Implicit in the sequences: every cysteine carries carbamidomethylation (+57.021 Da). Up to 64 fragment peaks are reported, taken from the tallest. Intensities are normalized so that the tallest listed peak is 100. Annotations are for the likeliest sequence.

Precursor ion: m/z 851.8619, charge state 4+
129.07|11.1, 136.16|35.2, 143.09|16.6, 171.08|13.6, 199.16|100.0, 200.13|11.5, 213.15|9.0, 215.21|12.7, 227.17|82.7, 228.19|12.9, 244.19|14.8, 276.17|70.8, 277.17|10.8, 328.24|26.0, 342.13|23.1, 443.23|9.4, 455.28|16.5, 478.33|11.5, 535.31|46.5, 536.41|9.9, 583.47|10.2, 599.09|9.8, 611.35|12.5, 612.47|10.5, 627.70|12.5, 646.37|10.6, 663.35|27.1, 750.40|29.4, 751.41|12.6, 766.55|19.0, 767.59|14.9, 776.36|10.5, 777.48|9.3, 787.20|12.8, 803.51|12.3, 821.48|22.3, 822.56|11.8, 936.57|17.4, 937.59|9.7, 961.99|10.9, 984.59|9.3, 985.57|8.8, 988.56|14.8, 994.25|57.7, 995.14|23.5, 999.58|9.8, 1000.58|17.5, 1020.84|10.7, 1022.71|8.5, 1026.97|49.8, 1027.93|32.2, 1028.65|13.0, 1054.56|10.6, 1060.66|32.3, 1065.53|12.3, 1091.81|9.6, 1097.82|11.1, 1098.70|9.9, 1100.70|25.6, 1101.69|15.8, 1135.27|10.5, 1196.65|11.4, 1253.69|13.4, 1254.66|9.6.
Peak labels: 276.17 [y2 +TR]; 478.33 [y4 +SD]; 535.31 [y5 +G]; 663.35 [y6 +Q]; 750.40 [y7 +S]; 821.48 [y8 +A]; 936.57 [y9 +D]; 1065.53 [y10 +E]; 776.36 [y14++]; 1100.70 [y19++]; 227.17 [b2 +LL]; 328.24 [b3 +T]; 646.37 [y6-NH3]; 199.16 [a2]; 994.25 [y25+++ or y17++]; 536.41 [y5 iso1]; 751.41 [y7 iso1]; 822.56 [y8 iso1]; 937.59 [y9 iso1]
Ranked matches:
1. LLTPDEIKQS(+79.97)PDEFCHSDFEDASQGSDTR [0.90]
PTMs: phosphorylation on S10; Formula: C139H211N38O58PS; Calculated monoisotopic mass: 3403.4188 Da; Mass error: -0.1 ppm; Backbone bonds with an ion: 12 of 28; From protein: BTB/POZ domain-containing protein KCTD16 (KCTD16, Q68DU8); Location: 121-149; Observed mass: 3403.418 Da; Order not shown by the fragments: P4-S10, P11-C15, H16-F19, S26-D27, T28-R29

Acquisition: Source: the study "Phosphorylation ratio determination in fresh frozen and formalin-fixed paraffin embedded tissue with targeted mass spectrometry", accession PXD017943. Taxonomy: Homo sapiens. Conditions of this sample: material: fresh frozen brain tissue; clinical group: normal brain. Acquisition instrument: Orbitrap Fusion Lumos. Fragment tolerance: 0.5 m/z.